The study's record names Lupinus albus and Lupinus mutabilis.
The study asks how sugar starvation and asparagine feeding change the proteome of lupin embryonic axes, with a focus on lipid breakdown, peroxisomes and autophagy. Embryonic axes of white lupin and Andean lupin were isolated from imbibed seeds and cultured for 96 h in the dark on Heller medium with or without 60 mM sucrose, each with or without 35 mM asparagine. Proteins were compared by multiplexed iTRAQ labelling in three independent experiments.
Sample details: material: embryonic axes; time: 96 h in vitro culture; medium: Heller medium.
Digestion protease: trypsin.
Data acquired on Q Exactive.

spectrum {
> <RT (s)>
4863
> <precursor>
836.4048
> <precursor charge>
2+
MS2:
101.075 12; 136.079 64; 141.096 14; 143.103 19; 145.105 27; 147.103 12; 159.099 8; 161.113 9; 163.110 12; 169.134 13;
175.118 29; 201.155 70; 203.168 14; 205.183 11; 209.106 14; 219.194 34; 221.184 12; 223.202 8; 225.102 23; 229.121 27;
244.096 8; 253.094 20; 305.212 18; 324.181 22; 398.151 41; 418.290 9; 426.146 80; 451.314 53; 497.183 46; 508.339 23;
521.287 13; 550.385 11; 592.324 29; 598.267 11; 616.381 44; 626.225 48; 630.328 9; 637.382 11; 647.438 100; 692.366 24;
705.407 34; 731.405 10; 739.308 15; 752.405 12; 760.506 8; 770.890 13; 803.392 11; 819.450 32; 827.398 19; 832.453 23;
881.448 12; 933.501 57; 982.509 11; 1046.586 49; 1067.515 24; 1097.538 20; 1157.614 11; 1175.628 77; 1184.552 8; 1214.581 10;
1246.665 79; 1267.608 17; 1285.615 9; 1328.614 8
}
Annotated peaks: 175.118 -> y1, 616.381 -> y5, 731.405 -> y6, 832.453 -> y7, 933.501 -> y8, 1046.586 -> y9, 1175.628 -> y10, 1246.665 -> y11, 692.366 -> y12²⁺, 426.146 -> b3, 497.183 -> b4, 626.225 -> b5, 739.308 -> b6, 1157.614 -> y10-H2O, 398.151 -> a3, 827.398 -> precursor-H2O²⁺, 209.106 -> HA internal, 253.094 -> DH internal
Match: (ac)-MDHAELTTDQVLTR
Chance of being right: 99%
Mods: acetylation on the N-terminus; Chemical formula: C69H114N20O26S; Calculated mass: 1670.7934 Da; Precursor mass error: +1.0 ppm; Intensity explained: 42%; Protein match: V-type proton ATPase subunit H (LLUT_LOCUS31812, A0AAV1Y9R6); Precursor neutral mass: 1670.795 Da